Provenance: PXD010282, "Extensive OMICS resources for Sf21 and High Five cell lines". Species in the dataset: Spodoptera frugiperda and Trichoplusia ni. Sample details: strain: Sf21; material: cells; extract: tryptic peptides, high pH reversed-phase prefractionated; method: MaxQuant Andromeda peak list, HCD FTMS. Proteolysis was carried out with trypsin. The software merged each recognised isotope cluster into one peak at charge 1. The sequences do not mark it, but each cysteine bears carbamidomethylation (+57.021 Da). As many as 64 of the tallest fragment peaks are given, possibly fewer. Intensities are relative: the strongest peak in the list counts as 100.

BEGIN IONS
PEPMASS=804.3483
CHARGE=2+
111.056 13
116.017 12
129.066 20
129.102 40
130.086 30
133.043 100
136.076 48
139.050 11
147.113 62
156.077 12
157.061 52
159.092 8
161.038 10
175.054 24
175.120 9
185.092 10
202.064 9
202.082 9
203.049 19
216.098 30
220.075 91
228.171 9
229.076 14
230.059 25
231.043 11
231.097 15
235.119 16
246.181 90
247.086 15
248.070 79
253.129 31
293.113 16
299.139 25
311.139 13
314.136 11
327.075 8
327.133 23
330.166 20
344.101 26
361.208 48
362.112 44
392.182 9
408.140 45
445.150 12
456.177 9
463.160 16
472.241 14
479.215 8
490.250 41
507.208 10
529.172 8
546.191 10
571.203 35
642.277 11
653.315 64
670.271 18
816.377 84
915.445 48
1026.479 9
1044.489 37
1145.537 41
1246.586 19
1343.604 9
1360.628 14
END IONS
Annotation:
133.043	a1
220.075	a2
246.181	y2
816.377	y6
248.070	b2
653.315	y5
147.113	y1
136.076	Y immonium
915.445	y7
361.208	y3
408.140	internal-YED
362.112	b3
490.250	y4
1145.537	y9
129.102	y1-H2O
1044.489	y8
571.203	internal-YYED
130.086	y1-NH3
216.098	internal-NT
344.101	b3-H2O
230.059	b2-H2O
299.139	internal-YY-CO
327.133	internal-YY
330.166	internal-TEV
1246.586	y10
463.160	b4
293.113	internal-YE
231.097	internal-TE
472.241	y4-H2O
1360.628	y11
445.150	b4-H2O
507.208	internal-YEDV
392.182	internal-EVY
456.177	internal-YYE
228.171	y2-H2O
202.082	internal-SN
1026.479	y8-H2O
1343.604	y11-NH3
Proposed peptides:
1) CSNTTEVYYEDVK (99%)
Share of listed intensity explained: 78%; Observed mass: 1606.682 Da